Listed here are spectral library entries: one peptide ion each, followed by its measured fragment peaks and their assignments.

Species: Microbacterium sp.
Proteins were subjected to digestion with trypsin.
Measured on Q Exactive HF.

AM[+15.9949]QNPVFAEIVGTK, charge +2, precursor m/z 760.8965
1060.604|100 (y10)
138.055|87
201.123|73
219.081|40 (b2)
864.482|39 (y8)
202.054|35
243.109|34 (int QN)
175.119|33
129.103|32 (y1-18)
147.113|31 (y1)
120.081|30 (immonium F)
1174.645|15 (y11)
717.414|15 (y7)
657.358|14 (int PVFAEI)
226.082|12
110.072|12
347.140|11 (b3)
136.076|11
517.340|10 (y5)
215.114|10 (int QN-28)
1092.639|10
658.309|10
274.187|10
229.118|9
127.087|9
P(correct): 99%

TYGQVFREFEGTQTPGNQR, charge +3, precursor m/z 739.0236
237.124|100 (a2)
571.295|59 (y5)
672.342|22 (y6)
265.118|18 (b2)
175.119|10 (y1)
800.404|10 (y7)
1048.546|9
958.472|8 (y9)
1047.543|8
976.475|8
430.229|7
186.087|7 (int GQ)
474.244|6 (y4)
1257.579|6 (b10)
993.479|6
934.446|5
819.424|5
322.142|5 (b3)
801.397|5
192.102|5
286.151|5 (y5(2+))
1146.607|5
193.098|5
1121.578|5
1314.602|5 (b11)
450.197|5 (b4)
269.125|4 (int PGN)
313.152|4 (int TQT-18)
554.270|4 (y5-17)
783.383|3 (y7-17)
1087.513|3 (y10)
1315.627|3
230.113|3 (int TQ)
357.251|3
981.451|2
1415.668|2 (b12)
412.220|2
628.321|2
1230.616|2
753.329|2
331.161|2 (int TQT)
994.495|2
183.149|2
1151.559|2
1129.547|2
782.393|2 (y7-18)
185.092|2
852.411|2
248.161|2
339.166|2
791.364|2
849.398|2
440.179|2
933.461|2
174.091|2
975.978|2 (y17(2+))
212.103|1 (int TQ-18)
555.265|1
P(correct): 99%

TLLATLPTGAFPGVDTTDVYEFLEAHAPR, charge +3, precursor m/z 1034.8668
2016.959|100 (y18)
215.139|94 (b2)
474.236|84 (int PTGAF)
327.166|75 (int PTGA)
482.298|72 (b5-18)
268.165|63 (int LAT-18)
464.286|56
328.223|52 (b3)
1232.601|49 (y10)
446.240|48
595.379|47 (b6-18)
272.171|47 (y2)
1763.815|46 (y15)
343.207|45 (y3)
381.246|38 (b4-18)
310.212|24 (b3-18)
500.308|24 (b5)
551.303|22 (y5)
577.369|22
1331.646|22
302.479|22
411.259|21
351.204|21
256.130|20 (int PTG)
2018.956|20
286.173|19 (int LAT)
1648.797|19 (y14)
399.263|15 (b4)
1920.912|15
1446.707|14 (y12)
1069.554|14 (y9)
613.392|14 (b6)
P(correct): 99%

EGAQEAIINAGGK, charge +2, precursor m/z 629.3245
743.445|100 (y8)
446.237|93 (y5)
559.321|82 (y6)
872.486|71 (y9)
257.125|64 (int GAQ)
101.072|60 (immonium Q)
332.193|59 (y4)
672.404|57 (y7)
200.103|48 (int AQ)
261.155|47 (y3)
129.103|41 (y1-18)
212.102|40
368.158|36 (b4-18)
187.072|34 (b2)
240.097|34 (b3-18)
272.172|20
601.313|19
258.109|18 (b3)
241.082|17
331.209|14
275.133|14
175.119|13
983.526|13 (y10-17)
147.113|12 (y1)
568.241|12 (b6-18)
110.072|11
189.088|11
312.118|11
329.142|11
497.200|11 (b5-18)
89.071|11
187.145|11
129.066|10 (int GA)
P(correct): 99%